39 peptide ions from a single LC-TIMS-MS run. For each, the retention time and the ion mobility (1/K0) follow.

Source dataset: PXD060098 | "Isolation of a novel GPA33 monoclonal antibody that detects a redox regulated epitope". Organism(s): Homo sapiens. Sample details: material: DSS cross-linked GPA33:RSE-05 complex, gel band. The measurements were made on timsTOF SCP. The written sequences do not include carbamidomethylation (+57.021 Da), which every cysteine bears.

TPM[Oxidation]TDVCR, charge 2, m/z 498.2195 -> 1/K0 0.814, RT 17.2 min
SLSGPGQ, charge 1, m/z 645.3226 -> 1/K0 1.148, RT 16.8 min
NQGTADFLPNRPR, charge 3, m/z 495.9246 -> 1/K0 0.806, RT 32.6 min
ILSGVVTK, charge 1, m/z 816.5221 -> 1/K0 1.358, RT 29.8 min
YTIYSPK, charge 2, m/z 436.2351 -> 1/K0 0.815, RT 29.6 min
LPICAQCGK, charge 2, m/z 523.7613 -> 1/K0 0.843, RT 26.3 min
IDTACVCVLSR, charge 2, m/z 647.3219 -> 1/K0 0.925, RT 39.5 min
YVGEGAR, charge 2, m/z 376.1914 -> 1/K0 0.741, RT 13.1 min
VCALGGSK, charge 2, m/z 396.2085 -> 1/K0 0.759, RT 16.8 min
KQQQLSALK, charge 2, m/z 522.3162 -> 1/K0 0.879, RT 19.9 min
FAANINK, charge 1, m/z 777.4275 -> 1/K0 1.302, RT 23.1 min
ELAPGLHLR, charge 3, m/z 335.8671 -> 1/K0 0.724, RT 37.0 min
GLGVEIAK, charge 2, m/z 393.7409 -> 1/K0 0.764, RT 33.8 min
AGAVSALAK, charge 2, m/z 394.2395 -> 1/K0 0.744, RT 23.0 min
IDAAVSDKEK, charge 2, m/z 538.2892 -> 1/K0 0.896, RT 16.0 min
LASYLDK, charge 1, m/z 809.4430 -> 1/K0 1.358, RT 26.8 min
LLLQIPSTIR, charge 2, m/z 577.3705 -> 1/K0 0.892, RT 60.7 min
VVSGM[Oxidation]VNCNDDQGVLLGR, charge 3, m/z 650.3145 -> 1/K0 0.894, RT 39.3 min
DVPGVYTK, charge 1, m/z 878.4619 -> 1/K0 1.357, RT 26.7 min
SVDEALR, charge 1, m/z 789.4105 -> 1/K0 1.305, RT 21.2 min
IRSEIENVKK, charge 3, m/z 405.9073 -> 1/K0 0.729, RT 18.1 min
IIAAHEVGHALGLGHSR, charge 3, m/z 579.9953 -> 1/K0 0.880, RT 51.6 min
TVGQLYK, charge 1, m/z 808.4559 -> 1/K0 1.315, RT 24.1 min
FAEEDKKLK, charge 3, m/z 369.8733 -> 1/K0 0.715, RT 15.9 min
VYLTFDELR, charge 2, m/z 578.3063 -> 1/K0 0.910, RT 54.7 min
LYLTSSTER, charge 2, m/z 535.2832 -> 1/K0 0.855, RT 29.1 min
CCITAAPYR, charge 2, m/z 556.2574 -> 1/K0 0.856, RT 28.6 min
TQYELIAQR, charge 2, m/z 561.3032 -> 1/K0 0.881, RT 34.2 min
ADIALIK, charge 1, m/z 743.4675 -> 1/K0 1.298, RT 37.2 min
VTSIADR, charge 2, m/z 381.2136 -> 1/K0 0.730, RT 16.8 min
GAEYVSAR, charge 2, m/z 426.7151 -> 1/K0 0.776, RT 17.6 min
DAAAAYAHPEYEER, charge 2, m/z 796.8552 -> 1/K0 1.067, RT 26.9 min
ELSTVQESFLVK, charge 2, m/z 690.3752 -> 1/K0 0.981, RT 49.1 min
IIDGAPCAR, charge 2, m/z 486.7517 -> 1/K0 0.817, RT 23.8 min
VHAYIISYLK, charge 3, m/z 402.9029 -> 1/K0 0.720, RT 46.9 min
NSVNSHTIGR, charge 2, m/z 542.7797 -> 1/K0 0.874, RT 14.9 min
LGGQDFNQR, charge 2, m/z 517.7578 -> 1/K0 0.833, RT 22.4 min
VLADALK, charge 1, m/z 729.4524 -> 1/K0 1.259, RT 29.8 min
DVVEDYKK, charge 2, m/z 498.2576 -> 1/K0 0.823, RT 18.5 min